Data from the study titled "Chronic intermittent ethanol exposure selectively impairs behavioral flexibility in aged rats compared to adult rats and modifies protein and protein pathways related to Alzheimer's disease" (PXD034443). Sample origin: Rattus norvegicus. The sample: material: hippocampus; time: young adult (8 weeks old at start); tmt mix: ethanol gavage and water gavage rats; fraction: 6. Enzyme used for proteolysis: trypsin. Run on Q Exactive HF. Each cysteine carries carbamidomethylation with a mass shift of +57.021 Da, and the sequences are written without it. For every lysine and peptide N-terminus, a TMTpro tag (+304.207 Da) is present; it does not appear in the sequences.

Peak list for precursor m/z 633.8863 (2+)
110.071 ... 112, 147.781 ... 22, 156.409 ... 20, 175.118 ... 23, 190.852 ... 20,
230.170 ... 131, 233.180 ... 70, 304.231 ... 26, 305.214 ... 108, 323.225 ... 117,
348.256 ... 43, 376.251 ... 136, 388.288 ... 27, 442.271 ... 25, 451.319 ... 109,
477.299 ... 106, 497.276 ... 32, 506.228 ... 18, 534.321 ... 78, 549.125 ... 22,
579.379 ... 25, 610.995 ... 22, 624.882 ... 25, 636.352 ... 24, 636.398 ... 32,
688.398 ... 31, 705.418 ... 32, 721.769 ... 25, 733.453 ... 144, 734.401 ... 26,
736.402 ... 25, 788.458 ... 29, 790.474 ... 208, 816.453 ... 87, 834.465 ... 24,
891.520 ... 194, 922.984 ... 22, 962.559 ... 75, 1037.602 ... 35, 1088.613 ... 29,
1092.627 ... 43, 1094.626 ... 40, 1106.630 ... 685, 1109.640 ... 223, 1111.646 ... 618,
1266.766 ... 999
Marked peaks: 305.214 -> cleaved tag, 348.256 -> a1, 376.251 -> b1, 451.319 -> y1, 477.299 -> b2, 534.321 -> b3, 579.379 -> y2, 624.882 -> prec-H2O^2, 636.398 -> y3, 688.398 -> b5, 733.453 -> y4, 788.458 -> a6, 790.474 -> y5, 816.453 -> b6, 891.520 -> y6, 1266.766 -> prec
Sequence: ATGPGQK [99%]
Mods: only the fixed ones
Formula: C43[13C]14H97N11[15N]4O16
Theoretical neutral mass: 1265.7589 Da
Bonds covered: 6 of 6
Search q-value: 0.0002
Measured neutral mass: 1265.758 Da